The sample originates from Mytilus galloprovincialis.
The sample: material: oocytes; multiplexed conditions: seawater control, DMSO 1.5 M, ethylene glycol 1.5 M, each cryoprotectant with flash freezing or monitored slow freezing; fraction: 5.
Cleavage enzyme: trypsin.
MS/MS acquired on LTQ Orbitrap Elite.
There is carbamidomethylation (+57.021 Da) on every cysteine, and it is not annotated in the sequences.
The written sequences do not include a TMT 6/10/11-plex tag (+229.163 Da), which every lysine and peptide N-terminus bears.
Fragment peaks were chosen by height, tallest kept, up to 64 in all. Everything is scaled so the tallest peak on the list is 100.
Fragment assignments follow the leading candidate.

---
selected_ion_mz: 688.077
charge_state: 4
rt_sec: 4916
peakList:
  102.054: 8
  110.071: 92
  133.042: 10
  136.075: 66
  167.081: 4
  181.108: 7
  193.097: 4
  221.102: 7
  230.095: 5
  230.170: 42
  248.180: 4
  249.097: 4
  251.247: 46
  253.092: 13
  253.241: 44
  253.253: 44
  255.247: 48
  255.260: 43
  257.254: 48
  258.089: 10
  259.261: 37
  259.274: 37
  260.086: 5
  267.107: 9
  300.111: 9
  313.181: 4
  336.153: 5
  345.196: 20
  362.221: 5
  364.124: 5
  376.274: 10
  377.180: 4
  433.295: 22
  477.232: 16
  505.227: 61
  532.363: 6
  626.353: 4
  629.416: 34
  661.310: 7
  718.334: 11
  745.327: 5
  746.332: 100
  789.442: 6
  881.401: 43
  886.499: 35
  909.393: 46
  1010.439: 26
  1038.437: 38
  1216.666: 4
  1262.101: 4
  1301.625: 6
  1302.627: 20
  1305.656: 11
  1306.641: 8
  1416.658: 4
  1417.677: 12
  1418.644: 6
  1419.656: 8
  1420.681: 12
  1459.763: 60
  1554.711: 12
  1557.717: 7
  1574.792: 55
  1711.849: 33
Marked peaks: y(1) +K = 376.274, y(2) +G = 433.295, y(3) +V = 532.363, y(4) +P = 629.416, y(5) +C = 789.442, y(6) +P = 886.499, y(11) = 1459.763, y(12) +D = 1574.792, y(13) +H = 1711.849, b(1) +D = 345.196, b(2) +C = 505.227, b(5) +PSG = 746.332, b(6) +Y = 909.393, b(7) +E = 1038.437, a(2) = 477.232, a(5) = 718.334, a(6) = 881.401, a(7) = 1010.439, internal CP-CO = 230.095, internal EH-H2O = 249.097, internal HD = 253.092, internal CP = 258.089, internal DGS = 260.086, internal EH = 267.107, E immonium = 102.054, H immonium = 110.071, C(cam) immonium = 133.042, Y immonium = 136.075, cleaved tag = 230.170
Proposed peptide: DCPSGYEHDGSLCRPCPVGK
ID confidence: 0.99
PTMs: only the fixed ones
Share of listed intensity explained: 62%
Cleavages seen: 13 of 19
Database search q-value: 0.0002
Observed mass: 2748.279 Da